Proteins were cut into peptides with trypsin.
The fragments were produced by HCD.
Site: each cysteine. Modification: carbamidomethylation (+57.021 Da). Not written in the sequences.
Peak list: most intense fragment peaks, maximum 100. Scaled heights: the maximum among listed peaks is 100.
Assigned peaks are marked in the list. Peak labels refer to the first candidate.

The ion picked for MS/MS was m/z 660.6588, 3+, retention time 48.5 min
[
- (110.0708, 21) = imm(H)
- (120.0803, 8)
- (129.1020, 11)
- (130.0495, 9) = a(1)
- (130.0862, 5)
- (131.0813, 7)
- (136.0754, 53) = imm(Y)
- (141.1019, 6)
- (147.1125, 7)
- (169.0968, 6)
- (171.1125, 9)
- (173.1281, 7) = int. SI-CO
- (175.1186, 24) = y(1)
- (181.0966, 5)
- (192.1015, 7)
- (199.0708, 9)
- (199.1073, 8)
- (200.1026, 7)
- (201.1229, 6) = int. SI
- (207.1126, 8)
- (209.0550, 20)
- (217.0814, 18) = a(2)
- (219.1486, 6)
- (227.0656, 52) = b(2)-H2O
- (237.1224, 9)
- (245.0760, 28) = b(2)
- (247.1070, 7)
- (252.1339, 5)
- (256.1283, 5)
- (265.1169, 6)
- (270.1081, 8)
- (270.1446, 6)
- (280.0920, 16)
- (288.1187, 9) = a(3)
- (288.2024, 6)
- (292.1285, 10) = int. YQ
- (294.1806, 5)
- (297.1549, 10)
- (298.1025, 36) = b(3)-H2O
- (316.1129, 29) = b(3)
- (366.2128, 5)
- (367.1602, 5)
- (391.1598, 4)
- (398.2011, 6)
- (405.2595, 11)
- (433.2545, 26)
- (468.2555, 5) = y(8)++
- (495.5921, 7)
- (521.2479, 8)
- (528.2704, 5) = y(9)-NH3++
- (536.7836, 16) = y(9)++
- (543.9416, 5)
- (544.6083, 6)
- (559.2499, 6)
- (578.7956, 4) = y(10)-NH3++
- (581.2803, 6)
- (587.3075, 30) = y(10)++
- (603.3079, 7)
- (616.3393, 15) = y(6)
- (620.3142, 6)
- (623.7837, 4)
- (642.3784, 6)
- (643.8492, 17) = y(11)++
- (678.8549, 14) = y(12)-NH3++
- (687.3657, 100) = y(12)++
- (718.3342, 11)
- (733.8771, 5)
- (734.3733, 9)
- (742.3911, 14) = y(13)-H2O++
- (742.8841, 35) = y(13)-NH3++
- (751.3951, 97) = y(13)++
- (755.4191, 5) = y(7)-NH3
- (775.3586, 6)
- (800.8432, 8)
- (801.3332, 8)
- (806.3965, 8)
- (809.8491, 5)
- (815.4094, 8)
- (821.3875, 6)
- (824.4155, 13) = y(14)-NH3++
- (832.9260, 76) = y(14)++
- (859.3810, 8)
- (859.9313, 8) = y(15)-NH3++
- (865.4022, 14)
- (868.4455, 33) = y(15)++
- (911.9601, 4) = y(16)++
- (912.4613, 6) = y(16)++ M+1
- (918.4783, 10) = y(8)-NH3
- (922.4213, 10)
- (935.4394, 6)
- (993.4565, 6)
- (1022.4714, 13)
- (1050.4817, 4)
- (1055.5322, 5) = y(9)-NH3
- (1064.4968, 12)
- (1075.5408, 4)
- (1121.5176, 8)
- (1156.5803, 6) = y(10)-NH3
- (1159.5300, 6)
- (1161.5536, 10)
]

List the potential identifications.
* (ac)-DSAYQSITHYRPVSASR (0.99)